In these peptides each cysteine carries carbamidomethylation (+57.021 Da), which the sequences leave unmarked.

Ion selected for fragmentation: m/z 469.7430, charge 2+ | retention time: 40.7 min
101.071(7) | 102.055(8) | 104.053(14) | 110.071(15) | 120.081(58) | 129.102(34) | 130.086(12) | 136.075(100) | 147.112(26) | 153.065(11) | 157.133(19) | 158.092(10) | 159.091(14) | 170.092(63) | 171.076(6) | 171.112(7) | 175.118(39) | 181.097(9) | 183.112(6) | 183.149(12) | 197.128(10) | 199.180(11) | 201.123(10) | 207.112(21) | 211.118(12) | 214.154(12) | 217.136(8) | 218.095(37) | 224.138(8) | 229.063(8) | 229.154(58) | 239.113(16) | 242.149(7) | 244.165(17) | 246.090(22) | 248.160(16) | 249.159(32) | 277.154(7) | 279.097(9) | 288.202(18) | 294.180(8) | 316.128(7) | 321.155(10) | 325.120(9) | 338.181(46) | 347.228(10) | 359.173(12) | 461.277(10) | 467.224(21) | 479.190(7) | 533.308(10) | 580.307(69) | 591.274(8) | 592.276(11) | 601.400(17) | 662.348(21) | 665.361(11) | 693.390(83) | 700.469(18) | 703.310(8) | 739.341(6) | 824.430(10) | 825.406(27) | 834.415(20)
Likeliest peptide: NMLLEYR, 0.99
PTMs: none
Formula: C41H67N11O12S
Precursor mass error: +2.5 ppm
Matched intensity: 39%
Bonds covered: 6 of 6
Precursor neutral mass: 937.471 Da
Matched peaks:
m/z 175.118: y1
m/z 338.181: y2
m/z 467.224: y3
m/z 580.307: y4
m/z 693.390: y5
m/z 824.430: y6
m/z 246.090: b2
m/z 359.173: b3
m/z 158.092: y1-17
m/z 321.155: y2-17
m/z 229.063: b2-17
m/z 218.095: a2
m/z 102.055: imm(E)
m/z 104.053: imm(M)
m/z 136.075: imm(Y)

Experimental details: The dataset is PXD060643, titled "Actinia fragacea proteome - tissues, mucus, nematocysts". This sample is of Actinia fragacea origin. Recorded for this sample: material: nematocysts; extract: SDT buffer protein extract, trypsin digest. Peptides were generated by digestion with trypsin. The instrument used was Q Exactive HF.